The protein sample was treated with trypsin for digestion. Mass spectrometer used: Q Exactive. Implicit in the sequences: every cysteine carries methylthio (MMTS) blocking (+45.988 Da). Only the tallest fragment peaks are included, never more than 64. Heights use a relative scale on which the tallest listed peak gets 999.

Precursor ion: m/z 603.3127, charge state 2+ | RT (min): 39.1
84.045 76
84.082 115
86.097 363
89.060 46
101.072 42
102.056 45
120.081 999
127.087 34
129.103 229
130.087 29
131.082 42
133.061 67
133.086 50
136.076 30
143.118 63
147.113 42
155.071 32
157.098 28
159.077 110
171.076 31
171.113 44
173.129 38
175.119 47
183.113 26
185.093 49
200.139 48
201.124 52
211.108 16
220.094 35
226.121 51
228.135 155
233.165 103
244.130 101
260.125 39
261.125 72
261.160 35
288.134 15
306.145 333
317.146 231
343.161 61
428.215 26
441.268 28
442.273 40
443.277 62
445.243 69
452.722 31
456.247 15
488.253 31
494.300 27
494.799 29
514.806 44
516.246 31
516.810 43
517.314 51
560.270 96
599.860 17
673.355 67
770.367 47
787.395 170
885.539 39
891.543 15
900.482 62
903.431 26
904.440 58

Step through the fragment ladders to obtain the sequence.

The 2+ precursor at m/z 603.3127 corresponds to a neutral mass of 1204.611 Da.

The y ladder begins at 19.018 (water plus a proton) and is read from the C-terminus:
y1 133.061: +114.043 = N
y2 220.094: +87.033 = S
y3 317.146: +97.052 = P
y4 445.243: +128.097 = K
y5 560.270: +115.027 = D
y6 673.355: +113.085 = L/I
y7 787.395: +114.040 = N
y8 900.482: +113.087 = L/I
The last y ion falls 305.14 short of MH+, which corresponds to a gap of unknown composition

b series, N-terminal end first, starting from the mass of a proton (1.007):
b2 159.077: +158.070 = a gap, perhaps A + S, or G + T
b3 306.145: +147.068 = F

Together the steps give <gap 158.070>FLNLDKPSN, with each open stretch written as its mass. Leu and Ile weigh the same, so both are written L.

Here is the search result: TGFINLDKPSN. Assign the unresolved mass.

The gap of 158.070 is TG, calculated 158.069.
Total: 1204.609 Da calculated, 1204.611 Da from the precursor.

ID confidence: high
Matched peaks: immonium K-NH3 (84.082) | immonium L/I (86.097) | immonium F (120.081) | a2 (131.082) | y1 (133.061) | int(PS-CO) (157.098) | b2 (159.077) | int(PS) (185.093) | int(IN-CO) (200.139) | y2 (220.094) | int(IN) (228.135) | int(FI-CO) (233.165) | int(DK) (244.130) | int(FI) (261.160) | b3-H2O (288.134) | b3 (306.145) | y3 (317.146) | int(NLD) (343.161) | y4-NH3 (428.215) | y4 (445.243) | int(INLD) (456.247) | b5-NH3 (516.246) | y5 (560.270) | y6 (673.355) | y7-NH3 (770.367) | y7 (787.395) | y8 (900.482)